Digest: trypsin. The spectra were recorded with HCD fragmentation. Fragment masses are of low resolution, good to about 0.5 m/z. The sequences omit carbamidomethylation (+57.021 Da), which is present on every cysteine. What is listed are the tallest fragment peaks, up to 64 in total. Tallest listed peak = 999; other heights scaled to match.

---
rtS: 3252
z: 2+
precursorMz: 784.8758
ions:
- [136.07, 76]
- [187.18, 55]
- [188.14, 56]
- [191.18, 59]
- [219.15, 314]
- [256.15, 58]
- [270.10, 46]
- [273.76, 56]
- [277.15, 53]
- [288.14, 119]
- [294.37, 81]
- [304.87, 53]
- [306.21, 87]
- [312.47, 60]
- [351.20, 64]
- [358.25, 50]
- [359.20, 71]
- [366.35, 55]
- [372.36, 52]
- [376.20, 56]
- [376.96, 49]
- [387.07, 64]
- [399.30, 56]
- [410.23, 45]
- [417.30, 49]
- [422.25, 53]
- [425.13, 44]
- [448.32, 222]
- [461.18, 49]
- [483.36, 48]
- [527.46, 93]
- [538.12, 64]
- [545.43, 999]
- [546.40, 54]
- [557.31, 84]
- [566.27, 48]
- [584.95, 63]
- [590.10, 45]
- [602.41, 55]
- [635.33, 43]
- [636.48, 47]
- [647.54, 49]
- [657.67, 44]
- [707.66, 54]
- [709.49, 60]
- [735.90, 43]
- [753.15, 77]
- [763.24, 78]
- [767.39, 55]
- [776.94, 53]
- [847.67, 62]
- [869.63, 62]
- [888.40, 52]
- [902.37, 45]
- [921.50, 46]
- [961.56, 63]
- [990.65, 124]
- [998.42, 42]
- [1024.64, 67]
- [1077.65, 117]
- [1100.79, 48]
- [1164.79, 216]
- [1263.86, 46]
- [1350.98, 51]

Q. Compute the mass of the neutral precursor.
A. Result 1567.737 Da; calc: (m/z − 1.00728) × 2.

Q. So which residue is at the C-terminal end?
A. Lysine, symbol K.

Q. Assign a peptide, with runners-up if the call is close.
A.
1. M(ox)ASVSSGM(ox)QLPPGFK [very high]

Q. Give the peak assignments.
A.
a2: 191.18
b2: 219.15
b3-H2O: 288.14
y2: 294.37
b3: 306.21
y3: 351.20
y4: 448.32
y5-H2O: 527.46
y5: 545.43
y5 iso1: 546.40
b7: 636.48
y9: 990.65
b10: 1024.64
y10: 1077.65
y11: 1164.79
y12: 1263.86